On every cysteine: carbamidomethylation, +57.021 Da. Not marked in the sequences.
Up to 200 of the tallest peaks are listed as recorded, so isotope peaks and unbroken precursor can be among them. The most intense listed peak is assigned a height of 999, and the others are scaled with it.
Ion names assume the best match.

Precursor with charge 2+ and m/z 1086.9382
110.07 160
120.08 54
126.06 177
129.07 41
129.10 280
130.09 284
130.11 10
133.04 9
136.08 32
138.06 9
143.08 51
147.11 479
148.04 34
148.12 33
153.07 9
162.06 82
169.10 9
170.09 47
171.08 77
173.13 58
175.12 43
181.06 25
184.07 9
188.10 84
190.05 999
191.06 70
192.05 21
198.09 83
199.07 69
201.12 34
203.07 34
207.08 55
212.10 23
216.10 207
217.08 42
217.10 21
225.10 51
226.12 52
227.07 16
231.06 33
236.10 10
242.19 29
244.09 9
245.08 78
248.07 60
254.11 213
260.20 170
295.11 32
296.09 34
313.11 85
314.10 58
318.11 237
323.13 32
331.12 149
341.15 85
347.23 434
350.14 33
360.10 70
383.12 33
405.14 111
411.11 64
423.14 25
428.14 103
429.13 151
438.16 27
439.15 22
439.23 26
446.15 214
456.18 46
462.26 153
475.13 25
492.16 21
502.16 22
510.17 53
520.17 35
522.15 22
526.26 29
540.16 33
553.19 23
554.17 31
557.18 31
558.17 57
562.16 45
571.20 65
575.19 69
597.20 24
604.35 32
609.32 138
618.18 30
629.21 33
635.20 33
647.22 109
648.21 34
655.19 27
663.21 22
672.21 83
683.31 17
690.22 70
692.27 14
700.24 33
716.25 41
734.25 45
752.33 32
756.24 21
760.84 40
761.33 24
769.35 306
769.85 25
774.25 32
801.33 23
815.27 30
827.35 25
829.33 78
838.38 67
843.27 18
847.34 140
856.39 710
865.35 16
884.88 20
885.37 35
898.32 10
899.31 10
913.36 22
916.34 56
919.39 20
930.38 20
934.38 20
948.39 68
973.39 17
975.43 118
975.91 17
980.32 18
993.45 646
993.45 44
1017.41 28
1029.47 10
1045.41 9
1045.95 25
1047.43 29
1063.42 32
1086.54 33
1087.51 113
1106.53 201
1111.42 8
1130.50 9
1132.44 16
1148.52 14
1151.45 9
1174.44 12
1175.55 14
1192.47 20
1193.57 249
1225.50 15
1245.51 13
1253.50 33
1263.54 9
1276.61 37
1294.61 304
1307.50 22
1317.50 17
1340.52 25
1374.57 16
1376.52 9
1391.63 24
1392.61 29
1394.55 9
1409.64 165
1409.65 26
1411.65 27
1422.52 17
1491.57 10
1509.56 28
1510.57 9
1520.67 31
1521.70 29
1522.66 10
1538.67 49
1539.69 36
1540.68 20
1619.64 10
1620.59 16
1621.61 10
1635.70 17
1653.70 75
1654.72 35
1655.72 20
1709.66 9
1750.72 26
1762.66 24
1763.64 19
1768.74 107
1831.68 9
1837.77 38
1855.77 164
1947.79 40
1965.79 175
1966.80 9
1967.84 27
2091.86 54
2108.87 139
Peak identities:
- 147.11: y1
- 260.20: y2
- 347.23: y3
- 462.26: y4
- 609.32: y5
- 769.35: y6
- 856.39: y7
- 993.45: y8
- 1106.53: y9
- 1193.57: y10
- 1294.61: y11
- 1409.64: y12
- 1538.67: y13
- 769.85: y13++
- 1653.70: y14
- 827.35: y14++
- 1768.74: y15
- 884.88: y15++
- 1855.77: y16
- 190.05: b1
- 318.11: b2
- 405.14: b3
- 520.17: b4
- 635.20: b5
- 980.32: b8
- 1317.50: b11
- 129.10: y1-H2O
- 130.09: y1-NH3
- 242.19: y2-H2O
- 752.33: y6-NH3
- 838.38: y7-H2O
- 975.43: y8-H2O
- 1175.55: y10-H2O
- 1276.61: y11-H2O
- 1391.63: y12-H2O
- 1392.61: y12-NH3
- 1520.67: y13-H2O
- 760.84: y13-H2O++
- 761.33: y13-NH3++
- 1635.70: y14-H2O
- 1750.72: y15-H2O
- 1837.77: y16-H2O
- 254.11: b2-CH4SO
- 341.15: b3-CH4SO
- 456.18: b4-CH4SO
- 502.16: b4-H2O
- 571.20: b5-CH4SO
- 618.18: b5-NH3
- 700.24: b6-CH4SO
- 815.27: b7-CH4SO
- 1253.50: b11-CH4SO
- 1340.52: b12-CH4SO
- 1762.66: b15-CH4SO
- 162.06: a1
- 173.13: int. SL-CO
- 188.10: int. QS-CO
- 198.09: int. QS-H2O
- 199.07: int. DT-H2O
- 201.12: int. SL
- 203.07: int. SD
- 216.10: int. QS
- 217.08: int. DT
- 225.10: int. HS
- 227.07: int. DE-H2O
- 231.06: int. DD
- 245.08: int. DE
- 248.07: int. SC
- 313.11: int. QSD-H2O
- 331.12: int. QSD
- 350.14: int. FDS
- 360.10: int. DDE
- 423.14: int. CFD
- 439.23: int. TSLH
- 446.15: int. QSDD
- 475.13: int. DDED
- 510.17: int. SCFD
- 110.07: H immonium
- 120.08: F immonium
- 133.04: C(cam) immonium
- 130.11: y1-H2O isotope
- 148.12: y1 isotope
- 191.06: b1 isotope
- 217.10: int. QS isotope
- 885.37: y15++ isotope
Putative peptide: [Acetyl]-M[Oxidation]QSDDEDTSLHSCFDSLK, probability 99%
Monoisotopic mass: 2171.8623 Da
Error: -0.2 ppm
Explained intensity: 70%
Bonds covered: 17 of 17
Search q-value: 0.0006
Protein match: Ragulator complex protein LAMTOR1 (LOC118271077, A0A9R0DRJ6)
Location: 1-18
Precursor neutral mass: 2171.862 Da
Stretches of unproven order: none

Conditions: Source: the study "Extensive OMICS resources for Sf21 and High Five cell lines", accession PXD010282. Organisms in this study: Spodoptera frugiperda and Trichoplusia ni. enzyme=trypsin. Multiply charged fragments may be listed at their singly charged m/z, since the data were charge-deconvoluted.